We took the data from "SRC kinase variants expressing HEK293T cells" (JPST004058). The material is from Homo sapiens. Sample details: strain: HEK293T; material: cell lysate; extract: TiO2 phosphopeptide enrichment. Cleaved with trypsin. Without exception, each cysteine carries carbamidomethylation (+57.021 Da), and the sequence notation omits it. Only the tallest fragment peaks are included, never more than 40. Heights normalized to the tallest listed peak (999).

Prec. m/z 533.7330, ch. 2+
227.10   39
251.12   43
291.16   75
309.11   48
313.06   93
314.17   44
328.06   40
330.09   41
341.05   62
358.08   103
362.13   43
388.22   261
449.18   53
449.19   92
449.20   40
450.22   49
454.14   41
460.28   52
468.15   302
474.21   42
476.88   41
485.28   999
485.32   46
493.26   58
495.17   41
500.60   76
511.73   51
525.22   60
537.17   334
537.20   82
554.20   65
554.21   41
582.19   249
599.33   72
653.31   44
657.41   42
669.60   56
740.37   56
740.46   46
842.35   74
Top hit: (-17.03)-QIY(+79.97)NPPSGK
Conf.: very strong
Modifications: cyclisation to pyroglutamate on the N-terminus and phosphorylation on Y3 | Chemical formula: C45H68N11O17P | Calculated mass: 1065.4532 Da | Matched intensity: 54% | Protein's organism: Homo sapiens | Order not fixed by the main ion series: Q1-I2, S7-K9
Ions assigned: y3 (291.16), y4 (388.22), y5 (485.28), y7 (842.35), b3 (468.15), b4 (582.19), a4 (554.20), prec-NH3(2+) (525.22), internal Y(+79.97)N-CO (330.09), internal Y(+79.97)N (358.08)